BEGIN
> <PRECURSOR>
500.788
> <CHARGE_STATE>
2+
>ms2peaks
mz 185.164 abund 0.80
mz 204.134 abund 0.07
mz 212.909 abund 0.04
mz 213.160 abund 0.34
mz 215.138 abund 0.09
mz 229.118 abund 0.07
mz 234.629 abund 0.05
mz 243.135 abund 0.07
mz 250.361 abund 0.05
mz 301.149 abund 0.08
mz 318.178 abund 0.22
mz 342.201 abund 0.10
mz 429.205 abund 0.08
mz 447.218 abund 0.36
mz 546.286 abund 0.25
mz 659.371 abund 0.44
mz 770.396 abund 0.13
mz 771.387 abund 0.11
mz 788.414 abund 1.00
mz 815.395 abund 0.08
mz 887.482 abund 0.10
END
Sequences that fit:
1. IVELVENGK: confident
Modifications: none | Chemical formula: C44H77N11O15 | Theoretical neutral mass: 999.5601 Da | Bond coverage: 7 of 8 | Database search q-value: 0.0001 | Observed mass: 999.561 Da
Peak labels:
185.164 → a2
204.134 → y2
213.160 → b2
215.138 → internal EL-CO
229.118 → internal VE
243.135 → internal EL
301.149 → y3-NH3
318.178 → y3
342.201 → b3
429.205 → y4-H2O
447.218 → y4
546.286 → y5
659.371 → y6
770.396 → y7-H2O
771.387 → y7-NH3
788.414 → y7
887.482 → y8

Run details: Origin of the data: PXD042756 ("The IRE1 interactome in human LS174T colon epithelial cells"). The sample was sourced from Homo sapiens. The enzyme used for digestion was trypsin. The instrument used was Q Exactive. The software merged each recognised isotope cluster into one peak at charge 1.